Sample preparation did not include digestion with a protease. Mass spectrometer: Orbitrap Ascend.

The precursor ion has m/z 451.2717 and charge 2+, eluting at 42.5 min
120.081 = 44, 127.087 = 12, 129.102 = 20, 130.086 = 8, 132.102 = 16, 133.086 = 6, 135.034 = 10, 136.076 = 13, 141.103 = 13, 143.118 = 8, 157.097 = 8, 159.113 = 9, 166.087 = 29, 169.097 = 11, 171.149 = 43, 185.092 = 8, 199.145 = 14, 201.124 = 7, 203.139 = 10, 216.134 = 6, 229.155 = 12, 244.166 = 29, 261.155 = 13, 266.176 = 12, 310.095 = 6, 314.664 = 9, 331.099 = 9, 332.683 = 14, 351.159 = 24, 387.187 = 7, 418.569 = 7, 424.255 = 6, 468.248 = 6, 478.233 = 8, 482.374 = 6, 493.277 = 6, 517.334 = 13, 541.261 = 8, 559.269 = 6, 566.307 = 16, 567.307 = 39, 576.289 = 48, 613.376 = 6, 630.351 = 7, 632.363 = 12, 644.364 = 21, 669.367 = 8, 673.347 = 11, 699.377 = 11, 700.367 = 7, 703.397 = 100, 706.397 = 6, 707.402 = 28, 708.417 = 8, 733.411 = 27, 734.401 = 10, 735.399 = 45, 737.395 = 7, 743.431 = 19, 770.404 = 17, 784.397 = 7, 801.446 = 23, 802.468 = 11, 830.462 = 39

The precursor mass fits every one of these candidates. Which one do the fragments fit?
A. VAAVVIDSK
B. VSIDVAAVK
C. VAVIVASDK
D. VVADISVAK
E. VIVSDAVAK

(D)
Number of matched b and y ions: 1 for A, 2 for B, 2 for C, 5 for D and 1 for E.

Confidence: 98%
Ion assignments:
* 703.397 = y7
* 171.149 = a2
* 567.307 = b6-H2O
* 129.102 = y1-H2O
* 199.145 = b2
* 517.334 = y5
* 632.363 = y6
* 802.468 = y8
* 130.086 = y1-NH3
* 387.187 = internal ADIS
* 201.124 = y2-NH3